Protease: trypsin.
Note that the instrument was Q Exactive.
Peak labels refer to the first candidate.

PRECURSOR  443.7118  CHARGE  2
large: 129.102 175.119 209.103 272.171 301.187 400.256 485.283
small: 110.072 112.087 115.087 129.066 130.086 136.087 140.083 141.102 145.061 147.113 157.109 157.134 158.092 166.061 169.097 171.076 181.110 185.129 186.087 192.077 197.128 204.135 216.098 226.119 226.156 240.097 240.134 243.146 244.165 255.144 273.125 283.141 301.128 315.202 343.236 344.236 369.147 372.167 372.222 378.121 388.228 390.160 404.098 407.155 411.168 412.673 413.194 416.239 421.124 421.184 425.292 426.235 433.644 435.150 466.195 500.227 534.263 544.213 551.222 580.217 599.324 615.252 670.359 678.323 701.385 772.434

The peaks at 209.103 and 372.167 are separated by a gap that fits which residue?
It works out to 163.064, which fits tyrosine (Y) (residue mass 163.063).

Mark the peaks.
y1 +R = 175.119 | y2 +P = 272.171 | y5 +YQD = 678.323 | b2 +AH = 209.103 | b3 +Y = 372.167 | b4 +Q = 500.227 | b5 +D = 615.252 | y1-18 = 157.109 | y1-17 = 158.092 | y2-17 = 255.144 | a2 = 181.110 | internal-YQD = 407.155 | internal-HYQD = 544.213 | H immonium = 110.072 | R-17 immonium = 112.087

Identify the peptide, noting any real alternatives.
AHYQDPR, 95%

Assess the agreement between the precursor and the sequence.
The calculated m/z comes out at 443.7119, for an error of -0.3 ppm.

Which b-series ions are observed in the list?
b2, b3, b4 and b5.

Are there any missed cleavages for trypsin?
No.

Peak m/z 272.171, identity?
The ion y2 gives the peak at m/z 272.171; it corresponds to the last 2 residues (PR), charge 1+.